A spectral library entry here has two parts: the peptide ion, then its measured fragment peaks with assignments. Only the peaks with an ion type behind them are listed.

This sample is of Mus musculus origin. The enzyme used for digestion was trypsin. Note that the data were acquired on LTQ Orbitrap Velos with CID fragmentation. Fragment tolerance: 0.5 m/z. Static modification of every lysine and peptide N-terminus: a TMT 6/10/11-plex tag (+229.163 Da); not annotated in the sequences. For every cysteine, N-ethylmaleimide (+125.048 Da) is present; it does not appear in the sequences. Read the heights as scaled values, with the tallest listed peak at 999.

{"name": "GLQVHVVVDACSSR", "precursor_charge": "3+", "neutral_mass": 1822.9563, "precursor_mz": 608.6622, "mz": [382.94, 528.30, 529.47, 531.59, 577.23, 589.15, 599.14, 627.43, 628.41, 648.26, 763.26, 862.37, 961.36, 962.38, 1060.44, 1061.44], "intensity": [999, 82, 37, 189, 32, 315, 107, 320, 147, 144, 163, 227, 385, 297, 175, 134], "annotation": ["b5(2+)", "b3", "b3+i", "b8(2+)", "y4", "b9(2+)", "y10(2+)", "b4", "b4+i", "y5", "y6", "y7", "y8", "y8+i", "y9", "y9+i"]}
ID confidence: almost certain, 99%